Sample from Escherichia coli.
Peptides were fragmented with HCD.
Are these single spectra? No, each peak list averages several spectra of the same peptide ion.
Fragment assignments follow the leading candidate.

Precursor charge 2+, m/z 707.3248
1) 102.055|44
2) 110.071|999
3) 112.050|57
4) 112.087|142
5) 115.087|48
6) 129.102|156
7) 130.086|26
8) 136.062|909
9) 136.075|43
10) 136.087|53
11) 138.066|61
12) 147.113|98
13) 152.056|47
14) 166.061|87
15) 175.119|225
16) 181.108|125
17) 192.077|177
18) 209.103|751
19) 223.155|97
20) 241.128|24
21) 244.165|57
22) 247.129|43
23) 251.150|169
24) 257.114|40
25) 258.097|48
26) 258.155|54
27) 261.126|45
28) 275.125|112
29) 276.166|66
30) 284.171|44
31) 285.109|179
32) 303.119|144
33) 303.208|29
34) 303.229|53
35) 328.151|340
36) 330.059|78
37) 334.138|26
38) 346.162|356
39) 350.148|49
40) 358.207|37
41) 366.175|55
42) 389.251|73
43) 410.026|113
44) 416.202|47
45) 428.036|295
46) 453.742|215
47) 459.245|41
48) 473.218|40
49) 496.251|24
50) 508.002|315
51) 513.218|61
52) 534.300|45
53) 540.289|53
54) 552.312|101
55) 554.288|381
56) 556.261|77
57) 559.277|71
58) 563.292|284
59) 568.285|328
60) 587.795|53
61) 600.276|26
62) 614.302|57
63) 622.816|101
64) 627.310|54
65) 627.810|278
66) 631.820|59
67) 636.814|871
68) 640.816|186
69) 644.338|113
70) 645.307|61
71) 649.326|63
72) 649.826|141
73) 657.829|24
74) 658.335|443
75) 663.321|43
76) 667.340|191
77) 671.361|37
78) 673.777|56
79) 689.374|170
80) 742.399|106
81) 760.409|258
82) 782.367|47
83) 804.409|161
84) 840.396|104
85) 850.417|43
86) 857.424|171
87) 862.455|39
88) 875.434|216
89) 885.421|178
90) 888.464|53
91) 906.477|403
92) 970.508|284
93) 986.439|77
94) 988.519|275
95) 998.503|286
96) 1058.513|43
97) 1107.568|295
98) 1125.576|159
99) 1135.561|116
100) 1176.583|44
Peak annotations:
* 110.071 = imm. H
* 112.087 = imm. R-NH3
* 136.075 = imm. Y
* 175.119 = y1
* 181.108 = a2
* 209.103 = b2
* 258.155 = y2-H3PO4
* 328.151 = b3-H2O
* 346.162 = b3
* 366.175 = internal HLD
* 459.245 = b4
* 473.218 = b8++
* 534.300 = y4-H3PO4
* 554.288 = y9-H3PO4++
* 556.261 = b5-H2O
* 622.816 = y10-H3PO4++
* 645.307 = b6
* 658.335 = precursor-H3PO4++
* 671.361 = y5-H3PO4
* 742.399 = y6-H3PO4
* 782.367 = b7
* 857.424 = y7-H3PO4
* 970.508 = y8-H3PO4
* 1058.513 = b9
* 1107.568 = y9-H3PO4
Assignment: AHHLDAHYIT[Phospho]R 0.99
Modified residues: phosphorylation on T10
Elemental formula: C59H89N20O19P
Intensity explained: 35%
Backbone bonds with an ion: 8 of 10
Source protein: Bifunctional chorismate mutase/prephenate dehydratase (pheA, P0A9J8)
Residues: 65-75